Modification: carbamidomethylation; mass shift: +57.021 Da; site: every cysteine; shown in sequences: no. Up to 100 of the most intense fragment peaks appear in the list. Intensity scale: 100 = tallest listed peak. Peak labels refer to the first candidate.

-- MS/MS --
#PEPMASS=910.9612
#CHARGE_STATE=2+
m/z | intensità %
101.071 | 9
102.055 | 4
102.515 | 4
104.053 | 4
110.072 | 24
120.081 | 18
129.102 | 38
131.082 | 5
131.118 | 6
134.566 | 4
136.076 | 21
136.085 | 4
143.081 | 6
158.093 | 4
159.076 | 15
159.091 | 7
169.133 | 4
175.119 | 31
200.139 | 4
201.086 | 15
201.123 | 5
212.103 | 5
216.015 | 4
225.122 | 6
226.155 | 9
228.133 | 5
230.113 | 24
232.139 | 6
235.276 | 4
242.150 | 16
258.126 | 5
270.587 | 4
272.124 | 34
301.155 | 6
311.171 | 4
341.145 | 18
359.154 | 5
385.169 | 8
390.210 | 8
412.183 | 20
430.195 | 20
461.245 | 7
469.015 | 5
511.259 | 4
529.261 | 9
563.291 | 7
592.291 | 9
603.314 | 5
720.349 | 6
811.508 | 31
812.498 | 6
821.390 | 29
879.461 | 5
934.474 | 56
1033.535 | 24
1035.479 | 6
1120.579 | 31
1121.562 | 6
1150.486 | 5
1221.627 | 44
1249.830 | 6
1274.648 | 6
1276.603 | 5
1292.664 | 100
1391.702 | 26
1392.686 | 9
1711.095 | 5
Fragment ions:
  175.119 y1 +R
  390.210 y3 +SQ
  461.245 y4 +A
  592.291 y5 +M
  720.349 y6 +Q
  821.390 y7 +T
  934.474 y8 +L
  1033.535 y9 +V
  1120.579 y10 +S
  1221.627 y11 +T
  1292.664 y12 +A
  159.076 b2 +SA
  230.113 b3 +A
  359.154 b4 +E
  430.195 b5 +A
  529.261 b6 +V
  158.093 y1-NH3
  1274.648 y12-H2O
  212.103 b3-H2O
  341.145 b4-H2O
  412.183 b5-H2O
  511.259 b6-H2O
  131.082 a2
  143.081 internal AA
  201.086 internal AE
  242.150 internal AVA
  272.124 internal AAE
  101.071 imm. Q
  102.055 imm. E
  104.053 imm. M
Putative peptide: SAAEAVATSVLTQMASQR, confident, 99%
Modifications: none
Molecular formula: C74H129N23O28S
Share of listed intensity explained: 64%
Bond coverage: 15 of 17
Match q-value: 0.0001
Order not shown by the fragments: S1-A2, S16-Q17

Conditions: The sample originates from Homo sapiens. Sample details: strain: MCF7; material: whole cell lysate; extract: affinity pull-down on immobilised UNC0965 (biotinylated UNC0638). enzyme=trypsin. The instrument was Q Exactive. Note that fragments of known charge are reported as if singly charged.